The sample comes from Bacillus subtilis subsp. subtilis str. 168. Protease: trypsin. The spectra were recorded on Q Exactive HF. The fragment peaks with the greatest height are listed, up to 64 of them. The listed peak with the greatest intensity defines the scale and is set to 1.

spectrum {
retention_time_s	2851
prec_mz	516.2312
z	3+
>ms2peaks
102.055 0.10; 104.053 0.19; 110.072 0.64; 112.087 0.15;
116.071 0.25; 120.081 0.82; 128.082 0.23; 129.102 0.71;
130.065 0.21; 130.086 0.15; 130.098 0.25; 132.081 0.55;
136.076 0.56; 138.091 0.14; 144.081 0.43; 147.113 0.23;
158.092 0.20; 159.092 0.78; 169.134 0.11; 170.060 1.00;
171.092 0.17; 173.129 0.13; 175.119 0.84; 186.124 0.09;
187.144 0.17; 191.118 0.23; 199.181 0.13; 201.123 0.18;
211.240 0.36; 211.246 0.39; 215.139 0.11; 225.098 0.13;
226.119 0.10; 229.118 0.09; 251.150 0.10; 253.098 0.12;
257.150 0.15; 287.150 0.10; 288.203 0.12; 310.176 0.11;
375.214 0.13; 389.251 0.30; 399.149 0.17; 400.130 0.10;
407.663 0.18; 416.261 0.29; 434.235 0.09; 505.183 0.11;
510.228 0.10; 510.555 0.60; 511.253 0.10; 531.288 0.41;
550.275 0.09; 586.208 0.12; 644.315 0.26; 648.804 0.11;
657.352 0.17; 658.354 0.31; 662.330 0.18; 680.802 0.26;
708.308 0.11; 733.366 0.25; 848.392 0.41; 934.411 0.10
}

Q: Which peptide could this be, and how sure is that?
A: WM(ox)DHIDAMDQLR [firm, 99%]

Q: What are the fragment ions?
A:
mz,ion
175.119,y1
159.092,imm. W
110.072,imm. H
510.555,precursor-NH3³⁺
531.288,y4
848.392,y7
416.261,y3
644.315,y5-H2O
680.802,y11²⁺
733.366,y6
158.092,y1-NH3
104.053,imm. M
407.663,b6²⁺
662.330,y5
112.087,imm. R-NH3
586.208,b4
288.203,y2
648.804,y11-CH4SO²⁺
400.130,internal M(ox)DH
510.228,precursor-H2O³⁺

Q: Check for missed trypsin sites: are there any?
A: There are none.

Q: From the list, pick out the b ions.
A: b4 and b6.

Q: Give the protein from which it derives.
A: Protein translocase subunit SecA (secA, P28366), residues 724 to 735.

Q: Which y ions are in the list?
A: y1, y2, y3, y4, y5, y6, y7 and y11.